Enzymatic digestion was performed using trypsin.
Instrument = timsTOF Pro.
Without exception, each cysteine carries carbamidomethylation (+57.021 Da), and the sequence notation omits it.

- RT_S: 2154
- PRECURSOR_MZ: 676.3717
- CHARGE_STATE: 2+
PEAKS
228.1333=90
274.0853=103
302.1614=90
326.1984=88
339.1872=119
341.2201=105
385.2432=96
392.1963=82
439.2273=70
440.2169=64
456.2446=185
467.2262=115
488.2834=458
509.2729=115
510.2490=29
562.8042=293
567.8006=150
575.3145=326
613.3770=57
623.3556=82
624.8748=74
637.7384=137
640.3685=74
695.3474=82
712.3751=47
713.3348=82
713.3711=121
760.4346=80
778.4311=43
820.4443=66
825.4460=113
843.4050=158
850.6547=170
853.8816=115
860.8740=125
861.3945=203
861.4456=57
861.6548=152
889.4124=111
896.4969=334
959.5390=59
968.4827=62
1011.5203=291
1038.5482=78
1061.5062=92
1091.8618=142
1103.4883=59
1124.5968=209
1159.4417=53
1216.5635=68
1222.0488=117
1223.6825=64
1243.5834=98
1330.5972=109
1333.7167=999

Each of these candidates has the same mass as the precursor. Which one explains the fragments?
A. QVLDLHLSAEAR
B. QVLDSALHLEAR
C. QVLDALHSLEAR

C = QVLDALHSLEAR. Matched fragment ions of the b and y series: 8 for A, 9 for B and 13 for C.

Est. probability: 99%
Fragment assignments: y4 at 488.2834, y5 at 575.3145, y6 at 712.3751, y7 at 825.4460, y8 at 896.4969, y9 at 1011.5203, y10 at 1124.5968, y10^2+ at 562.8042, y11 at 1223.6825, b2 at 228.1333, b3 at 341.2201, b4 at 456.2446, b6 at 640.3685, y6-NH3 at 695.3474, b4-NH3 at 439.2273, b5-H2O at 509.2729, b5-NH3 at 510.2490, b9-H2O at 959.5390, int(HSLE) at 467.2262